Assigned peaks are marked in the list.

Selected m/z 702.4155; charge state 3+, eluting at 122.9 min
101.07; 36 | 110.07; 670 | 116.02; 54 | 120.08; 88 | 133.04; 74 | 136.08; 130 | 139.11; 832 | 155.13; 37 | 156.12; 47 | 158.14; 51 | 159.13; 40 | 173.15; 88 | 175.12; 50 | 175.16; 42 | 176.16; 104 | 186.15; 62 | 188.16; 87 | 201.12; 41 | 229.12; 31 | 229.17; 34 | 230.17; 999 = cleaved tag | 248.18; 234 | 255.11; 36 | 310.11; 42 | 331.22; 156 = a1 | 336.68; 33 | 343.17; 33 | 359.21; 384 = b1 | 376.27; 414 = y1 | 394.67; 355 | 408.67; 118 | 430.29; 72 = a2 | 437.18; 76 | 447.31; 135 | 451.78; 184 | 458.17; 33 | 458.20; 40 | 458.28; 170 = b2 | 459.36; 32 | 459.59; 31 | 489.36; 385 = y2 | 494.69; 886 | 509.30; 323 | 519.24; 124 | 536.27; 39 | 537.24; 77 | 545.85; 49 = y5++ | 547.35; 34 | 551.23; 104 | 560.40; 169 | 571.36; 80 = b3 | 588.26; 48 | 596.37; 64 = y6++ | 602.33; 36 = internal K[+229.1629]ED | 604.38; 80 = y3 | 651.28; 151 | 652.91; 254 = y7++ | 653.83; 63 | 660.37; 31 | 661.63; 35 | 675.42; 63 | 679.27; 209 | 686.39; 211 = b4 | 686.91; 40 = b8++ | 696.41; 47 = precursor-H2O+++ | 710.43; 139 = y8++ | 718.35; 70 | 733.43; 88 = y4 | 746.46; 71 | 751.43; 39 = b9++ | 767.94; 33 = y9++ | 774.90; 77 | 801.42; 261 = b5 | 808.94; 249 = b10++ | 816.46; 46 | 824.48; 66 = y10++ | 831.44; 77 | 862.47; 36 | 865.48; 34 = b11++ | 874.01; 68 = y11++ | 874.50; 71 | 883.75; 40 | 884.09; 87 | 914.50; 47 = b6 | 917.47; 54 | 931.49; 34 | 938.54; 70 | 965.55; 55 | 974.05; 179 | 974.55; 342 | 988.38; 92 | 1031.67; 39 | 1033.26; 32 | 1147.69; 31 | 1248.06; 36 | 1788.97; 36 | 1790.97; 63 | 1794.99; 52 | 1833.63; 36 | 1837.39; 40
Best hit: [+229.1629]-EVLDDLTK[+229.1629]EDLK[+229.1629] 0.99
Theoretical neutral mass: 2104.2236 Da
Matched intensity: 36%
Backbone bonds with an ion: 11 of 11
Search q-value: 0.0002
Protein match: E3 ubiquitin-protein ligase listerin (Ltn1, Q6A009)
Protein's organism: Mus musculus
Measured neutral mass: 2104.225 Da

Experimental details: Sample organism: Mus musculus. The sample: material: primary lung fibroblasts; tmt channels: control, hypoosmotic, hyperosmotic, low temperature, high temperature (duplicates) mixed in one run. Protease: trypsin. The measurements used Q Exactive as the mass spectrometer and HCD for fragmentation.